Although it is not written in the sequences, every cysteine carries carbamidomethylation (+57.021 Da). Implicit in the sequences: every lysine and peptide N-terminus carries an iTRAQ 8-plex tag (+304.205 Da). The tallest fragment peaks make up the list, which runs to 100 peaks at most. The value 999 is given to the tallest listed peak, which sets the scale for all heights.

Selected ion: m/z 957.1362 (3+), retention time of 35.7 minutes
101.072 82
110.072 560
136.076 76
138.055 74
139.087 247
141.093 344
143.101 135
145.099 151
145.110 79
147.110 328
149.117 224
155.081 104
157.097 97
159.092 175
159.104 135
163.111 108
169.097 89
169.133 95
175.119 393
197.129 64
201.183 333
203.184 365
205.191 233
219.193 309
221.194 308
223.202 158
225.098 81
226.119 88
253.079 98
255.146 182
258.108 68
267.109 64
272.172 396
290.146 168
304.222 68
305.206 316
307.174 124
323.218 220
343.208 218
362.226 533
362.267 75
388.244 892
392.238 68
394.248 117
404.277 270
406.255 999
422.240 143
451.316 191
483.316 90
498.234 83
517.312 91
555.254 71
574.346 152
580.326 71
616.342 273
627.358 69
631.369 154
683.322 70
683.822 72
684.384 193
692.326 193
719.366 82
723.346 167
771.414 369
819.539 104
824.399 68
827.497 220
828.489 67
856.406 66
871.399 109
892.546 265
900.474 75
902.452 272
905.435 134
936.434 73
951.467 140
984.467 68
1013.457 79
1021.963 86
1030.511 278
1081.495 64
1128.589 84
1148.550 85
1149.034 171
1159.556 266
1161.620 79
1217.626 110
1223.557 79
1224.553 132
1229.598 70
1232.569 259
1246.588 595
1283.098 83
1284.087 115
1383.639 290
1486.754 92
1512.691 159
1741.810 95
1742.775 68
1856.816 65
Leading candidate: TPAGPVWDTQEHSEQMSGGNLAPR (prob. 0.99)
Formula: C115[13C]7H189N36[15N]O41S
Bond coverage: 18 of 23
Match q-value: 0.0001
Protein match: Protein containing Polysaccharide lyase family 8, central (C7M84_023750, A0A423U2Y7)
Measured neutral mass: 2868.387 Da
Cleavage: one end was not made by the enzyme
Residues the ladder does not order: P2-A3, P5-V6, T9-Q10, G19-L21
Labelled peaks: 406.255 (b1), 1246.588 (y12), 110.072 (immonium H), 272.172 (y2), 175.119 (y1), 771.414 (y8), 1383.639 (y13), 1030.511 (y10), 902.452 (y9), 1159.556 (y11), 1232.569 (y23 2+), 827.497 (b6), 343.208 (y3), 692.326 (y13 2+), 684.384 (y7), 255.146 (y2-NH3), 159.092 (immonium W), 1512.691 (y14), 631.369 (b4), 574.346 (b3), 422.240 (int(PAGPV)), 951.467 (prec-NH3 3+), 871.399 (y16 2+), 155.081 (int(GP)), 169.133 (int(PV-CO)), 1741.810 (y16), 1486.754 (b11), 169.097 (int(PA)), 226.119 (int(PAG)), 1021.963 (y18 2+), 1128.589 (b8), 498.234 (int(PVWD)), 101.072 (immonium Q), 225.098 (int(HS)), 1013.457 (y18-NH3 2+), 1223.557 (y23-H2O 2+), 683.822 (y13-NH3 2+), 683.322 (y13-H2O 2+), 627.358 (y6), 984.467 (b15 2+), 258.108 (int(QE)), 1856.816 (y17), 197.129 (int(PV)), 267.109 (int(EH))

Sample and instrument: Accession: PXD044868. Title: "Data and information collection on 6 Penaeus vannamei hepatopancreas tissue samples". Species of origin: Penaeus vannamei. Sample details: material: hepatopancreas; treatment: white spot syndrome virus infection; time: 12 h post infection. The protein sample was treated with trypsin for digestion. Instrument: Q Exactive HF.